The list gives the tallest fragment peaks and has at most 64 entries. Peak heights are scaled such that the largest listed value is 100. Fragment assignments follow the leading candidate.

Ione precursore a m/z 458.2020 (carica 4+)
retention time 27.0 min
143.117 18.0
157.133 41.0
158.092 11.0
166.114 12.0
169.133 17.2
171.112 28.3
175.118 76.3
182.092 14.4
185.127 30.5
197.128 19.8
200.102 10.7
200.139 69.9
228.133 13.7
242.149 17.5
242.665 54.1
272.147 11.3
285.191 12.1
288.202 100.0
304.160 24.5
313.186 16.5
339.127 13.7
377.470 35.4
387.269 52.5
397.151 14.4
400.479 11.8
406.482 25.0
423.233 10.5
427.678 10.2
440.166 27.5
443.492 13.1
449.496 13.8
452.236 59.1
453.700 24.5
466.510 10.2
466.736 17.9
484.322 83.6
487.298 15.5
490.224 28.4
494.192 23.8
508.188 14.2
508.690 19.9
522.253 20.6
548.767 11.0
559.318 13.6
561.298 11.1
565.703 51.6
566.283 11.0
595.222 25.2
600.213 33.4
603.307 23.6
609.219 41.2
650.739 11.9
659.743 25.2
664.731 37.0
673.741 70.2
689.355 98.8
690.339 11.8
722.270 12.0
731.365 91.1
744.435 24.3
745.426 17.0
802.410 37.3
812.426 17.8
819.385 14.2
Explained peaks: 175.118 is y1 +R, 288.202 is y2 +L, 387.269 is y3 +V, 484.322 is y4 +P, 242.665 is y4++, 508.188 is b8++, 339.127 is b8+++, 565.703 is b9++ +D, 377.470 is b9+++, 609.219 is b10++ +S, 406.482 is b10+++, 673.741 is b11++ +E, 449.496 is b11+++, 722.270 is b12++ +P, 158.092 is y1-NH3, 600.213 is b10-H2O++, 664.731 is b11-H2O++, 453.700 is precursor-H2O++++, 169.133 is PV-CO internal, 197.128 is PV internal
Rank 1: Q(-nh3)M(ox)SHEHEHDSEPVLR - outside chance

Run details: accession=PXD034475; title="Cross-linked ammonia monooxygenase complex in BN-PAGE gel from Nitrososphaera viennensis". Species of origin: Nitrososphaera viennensis EN76. Membranes from ultracentrifugation, DDM extraction, BN-PAGE; AMO band cut and cross-linked in-gel with DSSO, trypsin digestion; nano-LC (UltiMate 3000 RSLC) on Q Exactive HF-X, with or without FAIMS at CV -40/-55/-70 V. Sample details: strain: EN76; material: membrane protein complex (ammonia monooxygenase band); treatment: DSSO cross-linking; medium: freshwater medium with ammonium chloride and pyruvate, continuous culture; extract: DDM membrane extract, BN-PAGE band 7. Protease for the digest: trypsin. The technique used to fragment the peptides was HCD.